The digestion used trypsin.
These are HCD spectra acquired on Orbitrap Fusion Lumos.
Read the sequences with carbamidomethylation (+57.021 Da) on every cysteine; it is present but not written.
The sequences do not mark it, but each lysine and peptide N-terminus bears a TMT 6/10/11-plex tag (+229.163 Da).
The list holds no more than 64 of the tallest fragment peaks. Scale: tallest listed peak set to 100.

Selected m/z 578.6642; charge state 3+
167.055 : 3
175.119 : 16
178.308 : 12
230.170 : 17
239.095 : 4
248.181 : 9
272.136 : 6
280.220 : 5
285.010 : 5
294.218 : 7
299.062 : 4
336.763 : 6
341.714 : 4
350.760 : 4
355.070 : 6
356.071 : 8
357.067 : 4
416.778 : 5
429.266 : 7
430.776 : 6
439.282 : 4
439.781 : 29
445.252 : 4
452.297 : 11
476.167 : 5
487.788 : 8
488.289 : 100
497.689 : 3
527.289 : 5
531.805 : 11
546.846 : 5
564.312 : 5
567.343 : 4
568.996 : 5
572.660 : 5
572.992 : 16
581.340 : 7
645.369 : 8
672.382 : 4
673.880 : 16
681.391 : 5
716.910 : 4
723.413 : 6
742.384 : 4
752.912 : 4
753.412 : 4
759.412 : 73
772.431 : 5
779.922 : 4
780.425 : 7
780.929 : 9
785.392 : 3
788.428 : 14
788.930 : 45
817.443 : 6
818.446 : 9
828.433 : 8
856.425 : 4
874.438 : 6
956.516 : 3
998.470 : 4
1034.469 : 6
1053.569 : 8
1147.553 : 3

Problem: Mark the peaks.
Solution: 175.119 = y1; 230.170 = cleaved tag; 272.136 = y2-NH3; 294.218 = b1(2+); 350.760 = b2(2+); 430.776 = b3(2+); 445.252 = y4; 488.289 = b4(2+); 531.805 = b5(2+); 572.660 = p-H2O(3+); 572.992 = p-NH3(3+); 581.340 = b6(2+); 645.369 = b7(2+); 672.382 = y6; 673.880 = b8(2+); 723.413 = b9(2+); 742.384 = y7-NH3; 759.412 = y7; 856.425 = y8-H2O; 874.438 = y8; 1034.469 = y9; 1147.553 = y10

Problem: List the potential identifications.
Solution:
1) KICN(deam)SVQGVNR | almost certain

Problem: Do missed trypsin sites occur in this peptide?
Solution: Uncut after K1; total 1.

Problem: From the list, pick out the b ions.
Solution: b1, b2, b3, b4, b5, b6, b7, b8 and b9.